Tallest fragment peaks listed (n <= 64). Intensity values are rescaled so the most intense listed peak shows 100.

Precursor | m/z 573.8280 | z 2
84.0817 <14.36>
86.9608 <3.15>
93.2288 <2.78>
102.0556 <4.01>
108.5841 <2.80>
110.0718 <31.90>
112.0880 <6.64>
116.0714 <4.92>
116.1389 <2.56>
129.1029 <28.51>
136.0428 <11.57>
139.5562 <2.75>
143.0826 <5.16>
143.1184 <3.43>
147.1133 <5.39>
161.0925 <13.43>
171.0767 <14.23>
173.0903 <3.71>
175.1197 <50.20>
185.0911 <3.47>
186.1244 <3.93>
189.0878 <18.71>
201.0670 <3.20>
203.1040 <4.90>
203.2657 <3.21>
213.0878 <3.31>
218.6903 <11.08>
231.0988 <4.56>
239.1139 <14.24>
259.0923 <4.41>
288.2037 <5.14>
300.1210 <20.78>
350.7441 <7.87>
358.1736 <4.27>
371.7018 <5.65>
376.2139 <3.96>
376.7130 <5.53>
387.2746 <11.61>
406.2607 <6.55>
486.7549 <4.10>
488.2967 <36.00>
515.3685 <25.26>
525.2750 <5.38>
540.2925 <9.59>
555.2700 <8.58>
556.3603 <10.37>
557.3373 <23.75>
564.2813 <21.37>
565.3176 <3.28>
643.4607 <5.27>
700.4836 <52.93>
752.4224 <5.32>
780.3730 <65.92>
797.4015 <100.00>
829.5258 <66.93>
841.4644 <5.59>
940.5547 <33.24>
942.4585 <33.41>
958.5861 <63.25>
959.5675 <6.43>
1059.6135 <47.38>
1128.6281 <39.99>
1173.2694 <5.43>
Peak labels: 84.0817 is imm K-NH3 | 102.0556 is imm E | 112.0880 is imm R-NH3 | 161.0925 is a2 | 171.0767 is b2-H2O | 175.1197 is y1 | 186.1244 is internal GK | 189.0878 is b2 | 203.1040 is internal TE-CO | 213.0878 is internal TE-H2O | 231.0988 is internal TE | 259.0923 is internal EE | 288.2037 is y2 | 300.1210 is b3-H2O | 350.7441 is y6++ | 387.2746 is y3 | 406.2607 is y7-H2O++ | 515.3685 is y4 | 565.3176 is precursor-NH3++ | 643.4607 is y5 | 700.4836 is y6 | 829.5258 is y7 | 940.5547 is y8-H2O | 1059.6135 is y9
Top candidate: STEEGKKVLR
Estimated probability: 0.99
Calculated monoisotopic mass: 1145.6404 Da
Intensity explained: 41%
Bond coverage: 9 of 9
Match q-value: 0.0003
From protein: tRNA (guanine-N(7)-)-methyltransferase (METTL1, Q9UBP6)
Position in protein: 237-246

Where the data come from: Sample source (organism): Homo sapiens. Conditions of this sample: extract: MHC class I immunoprecipitated peptides. No protease was added before measurement. The peptides were measured on orbitrap.